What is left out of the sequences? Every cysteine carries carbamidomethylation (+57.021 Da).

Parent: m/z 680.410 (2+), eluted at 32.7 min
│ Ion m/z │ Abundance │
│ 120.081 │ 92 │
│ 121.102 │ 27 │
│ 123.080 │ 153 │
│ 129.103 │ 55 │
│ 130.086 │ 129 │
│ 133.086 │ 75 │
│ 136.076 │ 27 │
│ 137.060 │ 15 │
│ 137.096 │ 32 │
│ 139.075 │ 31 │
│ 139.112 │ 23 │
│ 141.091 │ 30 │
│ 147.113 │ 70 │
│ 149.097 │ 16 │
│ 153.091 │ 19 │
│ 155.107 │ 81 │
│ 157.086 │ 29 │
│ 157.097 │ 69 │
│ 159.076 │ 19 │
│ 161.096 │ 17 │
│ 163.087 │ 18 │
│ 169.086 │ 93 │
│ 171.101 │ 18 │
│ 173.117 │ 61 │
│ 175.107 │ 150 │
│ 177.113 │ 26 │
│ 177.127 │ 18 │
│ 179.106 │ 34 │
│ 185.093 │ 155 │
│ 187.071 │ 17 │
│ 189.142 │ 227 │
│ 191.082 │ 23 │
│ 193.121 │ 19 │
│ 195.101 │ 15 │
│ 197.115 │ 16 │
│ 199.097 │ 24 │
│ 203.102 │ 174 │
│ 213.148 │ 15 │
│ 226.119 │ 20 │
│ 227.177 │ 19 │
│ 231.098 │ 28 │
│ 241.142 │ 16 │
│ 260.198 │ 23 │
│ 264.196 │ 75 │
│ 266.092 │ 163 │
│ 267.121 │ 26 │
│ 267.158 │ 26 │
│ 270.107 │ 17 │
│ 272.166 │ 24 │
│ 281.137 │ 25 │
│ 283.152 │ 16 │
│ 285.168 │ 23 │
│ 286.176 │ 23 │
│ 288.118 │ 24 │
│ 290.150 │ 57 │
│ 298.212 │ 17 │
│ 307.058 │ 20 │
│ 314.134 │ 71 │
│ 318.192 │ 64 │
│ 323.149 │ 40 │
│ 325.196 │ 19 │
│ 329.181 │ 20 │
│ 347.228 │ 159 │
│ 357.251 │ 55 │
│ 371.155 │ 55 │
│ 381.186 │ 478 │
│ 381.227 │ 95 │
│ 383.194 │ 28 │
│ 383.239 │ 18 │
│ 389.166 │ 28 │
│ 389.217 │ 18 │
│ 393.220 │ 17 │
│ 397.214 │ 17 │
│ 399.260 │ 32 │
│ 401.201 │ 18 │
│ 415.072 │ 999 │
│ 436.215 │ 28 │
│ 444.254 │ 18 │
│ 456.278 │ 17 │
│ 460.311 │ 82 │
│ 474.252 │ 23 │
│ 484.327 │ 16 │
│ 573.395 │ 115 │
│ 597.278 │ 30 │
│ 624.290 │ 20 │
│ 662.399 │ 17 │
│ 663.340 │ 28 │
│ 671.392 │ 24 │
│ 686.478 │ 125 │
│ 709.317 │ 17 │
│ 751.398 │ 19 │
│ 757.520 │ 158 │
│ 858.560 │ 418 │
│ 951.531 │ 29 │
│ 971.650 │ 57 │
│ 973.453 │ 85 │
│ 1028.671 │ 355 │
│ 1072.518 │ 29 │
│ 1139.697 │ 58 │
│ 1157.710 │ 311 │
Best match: TTQ[Deamidated]GLTALLLSLK, 99%
Molecular formula: C61H110N14O20
Intensity explained: 41%
Backbone bonds with an ion: 11 of 12
Protein match: Vacuolar protein sorting-associated protein 45 (VPS45, Q9NRW7)
Species: Homo sapiens
Observed mass: 1358.805 Da
Assignments:
- y_8, 858.560
- y_10, 1028.671
- y_11, 1157.710
- b_2, 203.102
- y_3, 347.228
- y_7, 757.520
- b_2-H2O, 185.093
- a_2, 175.107
- y_1-NH3, 130.086
- y_6, 686.478
- y_5, 573.395
- y_4, 460.311
- b_3-H2O, 314.134
- y_1, 147.113
- y_11-H2O, 1139.697
- y_9, 971.650
- y_1-H2O, 129.103
- b_4-H2O, 371.155
- int LTAL, 399.260
- b_4, 389.166
- int TQ[Deamidated]G, 288.118
- int LTA, 286.176
- y_2, 260.198
- int TQ[Deamidated]GL, 401.201
- int TQ[Deamidated]G-H2O, 270.107
- int ALL, 298.212

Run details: The sample is from Homo sapiens. Sample conditions: run type: fraction series; strain: HEK293; material: cells; fraction: 18. Cleaved with trypsin. Fragment ions were generated by HCD.